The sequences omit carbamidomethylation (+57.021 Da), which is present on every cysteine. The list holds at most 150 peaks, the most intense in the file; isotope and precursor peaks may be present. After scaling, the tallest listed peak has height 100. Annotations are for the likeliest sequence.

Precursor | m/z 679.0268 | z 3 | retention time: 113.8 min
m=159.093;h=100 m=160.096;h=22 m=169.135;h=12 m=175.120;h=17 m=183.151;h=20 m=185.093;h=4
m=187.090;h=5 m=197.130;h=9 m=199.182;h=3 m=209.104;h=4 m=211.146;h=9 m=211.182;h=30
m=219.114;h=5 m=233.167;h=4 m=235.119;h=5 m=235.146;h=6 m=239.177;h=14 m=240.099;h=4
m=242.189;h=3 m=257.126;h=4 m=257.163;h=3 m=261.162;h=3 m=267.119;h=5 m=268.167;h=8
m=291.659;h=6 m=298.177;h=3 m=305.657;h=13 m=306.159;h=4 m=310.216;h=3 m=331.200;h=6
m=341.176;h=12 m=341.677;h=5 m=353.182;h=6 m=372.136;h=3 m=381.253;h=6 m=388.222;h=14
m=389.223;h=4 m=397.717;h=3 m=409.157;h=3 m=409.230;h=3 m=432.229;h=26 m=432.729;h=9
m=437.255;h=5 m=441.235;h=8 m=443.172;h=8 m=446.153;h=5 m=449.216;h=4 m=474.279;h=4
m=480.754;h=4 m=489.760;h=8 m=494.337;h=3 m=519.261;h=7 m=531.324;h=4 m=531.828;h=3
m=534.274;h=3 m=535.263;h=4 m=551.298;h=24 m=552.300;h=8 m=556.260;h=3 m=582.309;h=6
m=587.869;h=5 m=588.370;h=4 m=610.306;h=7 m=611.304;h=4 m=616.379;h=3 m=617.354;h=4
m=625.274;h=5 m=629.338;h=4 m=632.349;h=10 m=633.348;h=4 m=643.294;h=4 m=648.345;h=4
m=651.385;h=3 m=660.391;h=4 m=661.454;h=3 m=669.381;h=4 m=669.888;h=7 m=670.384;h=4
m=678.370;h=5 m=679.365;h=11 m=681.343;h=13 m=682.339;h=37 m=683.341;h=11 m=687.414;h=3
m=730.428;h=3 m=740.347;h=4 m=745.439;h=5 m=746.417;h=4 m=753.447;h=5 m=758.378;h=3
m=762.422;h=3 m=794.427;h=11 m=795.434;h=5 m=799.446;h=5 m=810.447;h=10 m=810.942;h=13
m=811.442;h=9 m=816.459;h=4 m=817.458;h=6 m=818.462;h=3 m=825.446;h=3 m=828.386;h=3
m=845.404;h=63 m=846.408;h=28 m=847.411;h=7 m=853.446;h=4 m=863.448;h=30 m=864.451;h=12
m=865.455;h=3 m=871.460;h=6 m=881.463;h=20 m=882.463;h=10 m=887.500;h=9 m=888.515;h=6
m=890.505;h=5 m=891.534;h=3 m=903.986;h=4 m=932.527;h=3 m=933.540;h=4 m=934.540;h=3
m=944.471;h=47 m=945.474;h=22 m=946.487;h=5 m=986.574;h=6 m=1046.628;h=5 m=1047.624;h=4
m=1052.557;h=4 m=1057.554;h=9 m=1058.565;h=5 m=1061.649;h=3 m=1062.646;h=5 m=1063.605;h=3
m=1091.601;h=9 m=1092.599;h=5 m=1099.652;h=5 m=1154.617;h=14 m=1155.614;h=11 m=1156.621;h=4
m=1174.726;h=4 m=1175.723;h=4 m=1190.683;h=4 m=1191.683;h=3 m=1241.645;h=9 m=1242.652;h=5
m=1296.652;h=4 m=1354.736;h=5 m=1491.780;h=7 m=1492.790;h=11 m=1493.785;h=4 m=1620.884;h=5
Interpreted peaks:
* 175.120 = y1
* 437.255 = y3
* 551.298 = y4
* 682.339 = y5
* 845.404 = y6
* 944.471 = y7
* 1057.554 = y8
* 1154.617 = y9
* 1241.645 = y10
* 1354.736 = y11
* 239.177 = b2
* 610.306 = b5
* 305.657 = b5++
* 681.343 = b6
* 341.176 = b6++
* 794.427 = b7
* 397.717 = b7++
* 881.463 = b8
* 441.235 = b8++
* 489.760 = b9++
* 1091.601 = b10
* 257.163 = y2-NH3
* 534.274 = y4-NH3
* 730.428 = b7-CH4SO
* 817.458 = b8-CH4SO
* 863.448 = b8-H2O
* 432.229 = b8-H2O++
* 480.754 = b9-H2O++
* 211.182 = a2
* 582.309 = a5
* 1063.605 = a10
* 183.151 = PI-CO internal
* 185.093 = SP internal
* 209.104 = HA internal
* 211.146 = PI internal
* 298.177 = LSP internal
* 310.216 = PIV internal
* 372.136 = SM[Oxidation]H internal
* 409.157 = YMN internal
* 443.172 = SM[Oxidation]HA internal
* 306.159 = b5++ 13C
* 341.677 = b6++ 13C
* 432.729 = b8-H2O++ 13C
* 552.300 = y4 13C
* 611.304 = b5 13C
* 683.341 = y5 13C
* 795.434 = b7 13C
* 818.462 = b8-CH4SO 13C
* 846.408 = y6 13C
* 847.411 = y6 13C2
* 864.451 = b8-H2O 13C
* 865.455 = b8-H2O 13C2
* 882.463 = b8 13C
* 945.474 = y7 13C
* 1058.565 = y8 13C
* 1092.599 = b10 13C
* 1155.614 = y9 13C
* 1156.621 = y9 13C2
* 1242.652 = y10 13C
Ranked matches:
1. [Delta:H(2)C(2)]-IVSM[Oxidation]HALSPIVYMNYVR (confidence 65%)
2. [Delta:H(2)C(2)]-IVSMH[Oxidation]ALSPIVYMNYVR (confidence 10%)
3. something else (confidence 25%)
Too few site-determining ions to place the modification firmly.
Observed mass: 2034.059 Da

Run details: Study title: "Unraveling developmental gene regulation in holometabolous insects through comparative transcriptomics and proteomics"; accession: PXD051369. Organism of origin: Bombyx mori. Conditions of this sample: material: whole animal; time: egg, freshly laid (white); stage: egg. Digestion of the proteins employed trypsin. Measured on Orbitrap Exploris 480 (HCD).